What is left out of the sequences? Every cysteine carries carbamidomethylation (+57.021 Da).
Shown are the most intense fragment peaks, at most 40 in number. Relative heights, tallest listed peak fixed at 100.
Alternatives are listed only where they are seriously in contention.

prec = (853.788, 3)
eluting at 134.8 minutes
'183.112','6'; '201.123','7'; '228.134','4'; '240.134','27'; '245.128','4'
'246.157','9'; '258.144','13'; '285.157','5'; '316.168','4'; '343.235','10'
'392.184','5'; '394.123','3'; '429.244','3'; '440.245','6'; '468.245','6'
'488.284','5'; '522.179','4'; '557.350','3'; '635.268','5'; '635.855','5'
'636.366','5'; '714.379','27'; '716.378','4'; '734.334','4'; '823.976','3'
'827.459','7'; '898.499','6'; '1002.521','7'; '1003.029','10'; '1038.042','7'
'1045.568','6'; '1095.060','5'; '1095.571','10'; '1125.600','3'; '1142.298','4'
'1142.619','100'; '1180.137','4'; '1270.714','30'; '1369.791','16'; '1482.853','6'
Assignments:
y2: 246.157
y4: 488.284
y6: 714.379
y7: 827.459
y8: 898.499
y9: 1045.568
y10: 1142.619
y11: 1270.714
y11^2: 635.855
y12: 1369.791
y13: 1482.853
y18^2: 1002.521
y19^2: 1038.042
y20^2: 1095.060
y22^2: 1180.137
b2: 201.123
b3: 258.144
y10-NH3: 1125.600
b2-H2O: 183.112
b3-H2O: 240.134
b5-NH3: 468.245
int. LN: 228.134
int. PF: 245.128
int. GLN: 285.157
int. PFA: 316.168
int. DYL: 392.184
int. DDY: 394.123
y18^2 M+1: 1003.029
ID: LSGLNAGADDYLVKPFALPELEAR
Estimated confidence: near certain, 99%
PTMs: none
Calculated mass: 2558.3381 Da
Cleavages seen: 15 of 23
Protein match: Two component transcriptional regulator, winged helix family (phhR, Q1LHG9)
Location: 88-111
Taxon: Cupriavidus metallidurans
Measured neutral mass: 2558.342 Da
Order not shown by the fragments: L1-S2, G7-Y11, P19-E20, L21-E22, A23-R24

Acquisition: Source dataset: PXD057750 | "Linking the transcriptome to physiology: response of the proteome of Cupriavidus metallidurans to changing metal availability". Taxonomy: Cupriavidus metallidurans CH34. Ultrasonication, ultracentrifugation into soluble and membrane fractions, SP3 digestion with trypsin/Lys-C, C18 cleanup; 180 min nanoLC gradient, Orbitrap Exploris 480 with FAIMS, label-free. Experimental condition: medium: Tris-buffered mineral salt medium with sodium gluconate. Digestion enzyme: trypsin. Mass spectrometer: Orbitrap Exploris 480. Fragmentation method: HCD.